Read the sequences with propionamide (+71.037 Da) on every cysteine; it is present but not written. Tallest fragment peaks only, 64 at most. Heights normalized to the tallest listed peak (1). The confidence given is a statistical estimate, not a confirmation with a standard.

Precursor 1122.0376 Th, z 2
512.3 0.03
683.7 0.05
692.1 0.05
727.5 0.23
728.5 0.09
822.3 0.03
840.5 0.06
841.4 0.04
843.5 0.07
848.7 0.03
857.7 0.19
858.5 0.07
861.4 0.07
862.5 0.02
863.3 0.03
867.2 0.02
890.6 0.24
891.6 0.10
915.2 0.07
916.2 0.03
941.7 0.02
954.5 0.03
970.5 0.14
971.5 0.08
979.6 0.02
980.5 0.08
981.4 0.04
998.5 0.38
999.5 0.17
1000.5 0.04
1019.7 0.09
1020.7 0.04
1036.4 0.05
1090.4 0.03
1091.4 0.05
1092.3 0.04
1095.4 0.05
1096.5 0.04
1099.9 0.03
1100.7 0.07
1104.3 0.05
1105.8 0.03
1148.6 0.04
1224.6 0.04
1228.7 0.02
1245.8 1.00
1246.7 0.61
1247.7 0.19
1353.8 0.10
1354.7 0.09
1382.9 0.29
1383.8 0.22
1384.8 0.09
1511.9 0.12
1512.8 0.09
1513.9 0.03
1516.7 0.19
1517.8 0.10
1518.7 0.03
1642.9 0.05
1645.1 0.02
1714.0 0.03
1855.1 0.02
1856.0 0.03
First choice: ATLEDAMEHPEEYPQLTIR
Match confidence: near certain
Formula: C97H151N25O34S; Calculated mass: 2242.0576 Da; Share of listed intensity explained: 79%; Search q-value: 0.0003; From protein: Formate acetyltransferase (plfB, Q189V5); Species: Clostridioides difficile
Peak identities: 727.5 is y6 | 890.6 is y7 +Y | 1019.7 is y8 +E | 1148.6 is y9 +E | 1245.8 is y10 +P | 1382.9 is y11 +H | 692.1 is y11++ | 1511.9 is y12 +E | 1642.9 is y13 +M | 1714.0 is y14 +A | 857.7 is y14++ | 915.2 is y15++ +D | 979.6 is y16++ +E | 861.4 is b8 | 998.5 is b9 +H | 1224.6 is b11 +PE | 1353.8 is b12 +E | 1516.7 is b13 +Y | 1855.1 is b16 +PQL | 1228.7 is y10-NH3 | 512.3 is b5-H2O | 843.5 is b8-H2O | 980.5 is b9-H2O | 970.5 is y16-H2O++ or a9 | 728.5 is y6 13C | 862.5 is b8 13C | 891.6 is y7 13C | 981.4 is b9-H2O 13C | 999.5 is b9 13C | 1020.7 is y8 13C | 1246.7 is y10 13C | 1354.7 is b12 13C | 1383.8 is y11 13C | 1512.8 is y12 13C | 1517.8 is b13 13C | 1856.0 is b16 13C

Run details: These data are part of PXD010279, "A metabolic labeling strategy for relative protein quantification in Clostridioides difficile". The material is from Clostridioides difficile 630. Sample details: strain: 630Δerm; material: cells; extract: cytosolic protein fraction; medium: brain heart infusion (BHI) complex medium; time: late exponential phase; internal standard: 15N-labelled cells grown on 15N-CDCM. enzyme=trypsin. Acquisition: CID on LTQ Orbitrap Velos. Expect fragment mass errors of up to 0.5 m/z.